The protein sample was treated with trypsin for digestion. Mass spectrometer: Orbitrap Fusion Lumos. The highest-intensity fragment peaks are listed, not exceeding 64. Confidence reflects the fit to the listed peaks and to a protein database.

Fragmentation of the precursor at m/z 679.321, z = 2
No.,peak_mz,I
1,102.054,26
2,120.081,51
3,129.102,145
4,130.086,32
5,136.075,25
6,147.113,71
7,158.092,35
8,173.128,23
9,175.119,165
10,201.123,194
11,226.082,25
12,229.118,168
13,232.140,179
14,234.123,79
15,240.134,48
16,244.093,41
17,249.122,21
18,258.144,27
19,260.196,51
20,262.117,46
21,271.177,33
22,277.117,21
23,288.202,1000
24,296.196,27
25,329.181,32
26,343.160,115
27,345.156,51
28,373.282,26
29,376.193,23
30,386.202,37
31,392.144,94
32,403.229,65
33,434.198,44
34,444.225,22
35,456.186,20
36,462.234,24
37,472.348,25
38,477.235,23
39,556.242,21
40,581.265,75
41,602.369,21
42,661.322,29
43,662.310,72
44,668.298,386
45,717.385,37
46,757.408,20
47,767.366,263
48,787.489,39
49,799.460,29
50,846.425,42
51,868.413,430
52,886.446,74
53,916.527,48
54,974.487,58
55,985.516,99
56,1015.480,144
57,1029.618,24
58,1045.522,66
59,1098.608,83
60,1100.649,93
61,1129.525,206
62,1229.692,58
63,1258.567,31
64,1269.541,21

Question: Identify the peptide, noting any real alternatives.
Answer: VENFTVSFSDGR
Conf.: confident

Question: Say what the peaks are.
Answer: Imm-E at 102.05 | Imm-F at 120.08 | y1-NH3 at 158.09 | y1 at 175.12 | a2 at 201.12 | EN-H2O internal at 226.08 | b2 at 229.12 | y2 at 232.14 | NF-CO internal at 234.12 | EN internal at 244.09 | FT internal at 249.12 | NF internal at 262.12 | b3 at 343.16 | y4 at 434.20 | NFTV internal at 462.23 | y5 at 581.27 | y6 at 668.30 | y7 at 767.37 | y8 at 868.41 | y9 at 1015.48 | y10 at 1129.53 | y11 at 1258.57
Probably co-isolated: KEALESVEVLIK (2+), giving y1 at 147.11 | b2 at 258.14 | y2 at 260.20 | b3 at 329.18 | y3 at 373.28 | y4 at 472.35 | b7 at 757.41 | y7 at 787.49 | b8 at 886.45 | y8 at 916.53 | b9 at 985.52 | y9 at 1029.62 | b10 at 1098.61 | y10 at 1100.65 | y11 at 1229.69